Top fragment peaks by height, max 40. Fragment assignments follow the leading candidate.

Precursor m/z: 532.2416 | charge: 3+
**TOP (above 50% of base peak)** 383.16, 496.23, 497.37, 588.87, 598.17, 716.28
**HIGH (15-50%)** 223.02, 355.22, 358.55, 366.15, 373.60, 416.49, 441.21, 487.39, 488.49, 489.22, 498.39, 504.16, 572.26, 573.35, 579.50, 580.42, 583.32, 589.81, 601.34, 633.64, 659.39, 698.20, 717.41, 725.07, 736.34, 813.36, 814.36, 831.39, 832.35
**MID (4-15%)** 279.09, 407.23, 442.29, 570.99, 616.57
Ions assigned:
598.17,y10 2+
716.28,y6
383.16,b7 2+ or b4-H2O
831.39,y7
583.32,b6-H2O
725.07,b13 2+
441.21,y3
572.26,y4
659.39,y5 or b12 2+
832.35,y7 iso1
601.34,b6
717.41,y6 iso1
416.49,y7 2+
407.23,y7-H2O 2+
ID: EASILSYDGSMYMK
Estimated probability: 0.55
Not ruled out: EATVLSYDGSMYMK - 0.40
Different peptides fit this precursor.
Measured neutral mass: 1593.703 Da

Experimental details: Species listed for the study: Mus musculus and Rattus norvegicus. Conditions of this sample: material: brain membrane fraction; treatment: affinity purification with anti-NRX3; method: Orbitrap Elite, CID top10. Enzyme used for proteolysis: trypsin. Note that fragmentation was by CID. Low-resolution MS/MS; allow 0.5 m/z on fragment masses.